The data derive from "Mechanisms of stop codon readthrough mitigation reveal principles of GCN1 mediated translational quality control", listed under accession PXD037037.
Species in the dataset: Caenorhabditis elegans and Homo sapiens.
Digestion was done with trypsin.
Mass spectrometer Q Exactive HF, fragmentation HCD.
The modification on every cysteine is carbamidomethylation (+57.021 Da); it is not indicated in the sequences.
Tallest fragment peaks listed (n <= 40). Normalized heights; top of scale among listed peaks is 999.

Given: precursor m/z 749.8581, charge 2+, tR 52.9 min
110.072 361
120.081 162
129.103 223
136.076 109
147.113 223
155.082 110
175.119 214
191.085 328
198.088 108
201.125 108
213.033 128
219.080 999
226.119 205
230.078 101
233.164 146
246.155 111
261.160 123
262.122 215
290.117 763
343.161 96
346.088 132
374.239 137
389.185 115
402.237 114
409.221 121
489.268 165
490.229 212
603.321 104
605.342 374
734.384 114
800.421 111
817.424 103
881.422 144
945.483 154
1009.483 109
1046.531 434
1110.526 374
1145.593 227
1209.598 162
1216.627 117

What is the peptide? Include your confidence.
M(ox)AAVTQM(ox)EPVYAR 99%

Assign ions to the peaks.
Y immonium (136.08), b2-CH4SO (155.08), y1 (175.12), a2 (191.09), int VT (201.13), b2 (219.08), b3-CH4SO (226.12), y2 (246.16), a3 (262.12), b3 (290.12), b4 (389.19), y3 (409.22), b5 (490.23), y5 (605.34), y6 (734.38), y7-CH4SO (817.42), y7 (881.42), y8-CH4SO (945.48), y8 (1009.48), y9-CH4SO (1046.53), y9 (1110.53), y10-CH4SO (1145.59), y10 (1209.60), y11-CH4SO (1216.63)

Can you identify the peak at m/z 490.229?
The ion observed at m/z 490.229 is b5. It represents the first 5 residues (MAAVT), charge 1+.

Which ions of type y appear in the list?
y1, y2, y3, y5, y6, y7, y8, y9 and y10.

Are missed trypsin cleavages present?
Missed cleavages: none.